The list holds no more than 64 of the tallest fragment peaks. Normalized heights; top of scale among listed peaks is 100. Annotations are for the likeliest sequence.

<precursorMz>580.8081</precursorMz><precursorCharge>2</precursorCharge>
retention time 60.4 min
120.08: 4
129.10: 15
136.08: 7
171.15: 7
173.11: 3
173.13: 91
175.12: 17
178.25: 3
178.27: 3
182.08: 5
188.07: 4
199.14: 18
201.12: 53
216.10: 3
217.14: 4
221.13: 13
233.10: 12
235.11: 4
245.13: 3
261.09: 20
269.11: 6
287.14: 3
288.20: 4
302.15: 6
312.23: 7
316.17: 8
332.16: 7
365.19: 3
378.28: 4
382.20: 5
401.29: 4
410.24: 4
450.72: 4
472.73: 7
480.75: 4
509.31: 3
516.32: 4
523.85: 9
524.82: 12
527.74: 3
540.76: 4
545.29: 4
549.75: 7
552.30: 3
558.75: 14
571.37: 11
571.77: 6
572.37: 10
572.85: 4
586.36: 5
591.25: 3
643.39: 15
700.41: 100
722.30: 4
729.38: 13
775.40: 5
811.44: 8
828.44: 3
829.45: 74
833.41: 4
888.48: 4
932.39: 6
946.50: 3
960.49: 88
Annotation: a2 at 173.13 | y1 at 175.12 | b2 at 201.12 | int(IM-CO) at 217.14 | int(ME-CO) at 233.10 | int(IM) at 245.13 | int(ME) at 261.09 | y2 at 288.20 | b3 at 332.16 | y3 at 401.29 | y9 2+ at 480.75 | y5 at 586.36 | y6 at 643.39 | y7 at 700.41 | y8-H2O at 811.44 | y8 at 829.45 | y9 at 960.49
Possible peptides:
- SIMEGGGQILR (confident)
Elemental formula: C48H85N15O16S | Calculated monoisotopic mass: 1159.6019 Da | Cleavages seen: 8 of 10 | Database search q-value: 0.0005 | Source protein: RNA 3'-terminal phosphate cyclase (RTCA, O00442) | Protein positions: 11-21 | Observed mass: 1159.602 Da | Stretches of unproven order: S1-I2, G7-Q8

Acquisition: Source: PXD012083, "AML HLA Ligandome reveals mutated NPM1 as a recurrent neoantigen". The sample is from Homo sapiens. Recorded for this sample: clinical group: acute myeloid leukemia; extract: HLA-bound peptides (immunoprecipitation). The peptides went into the measurement without being digested by a protease. Fragmentation mode: HCD.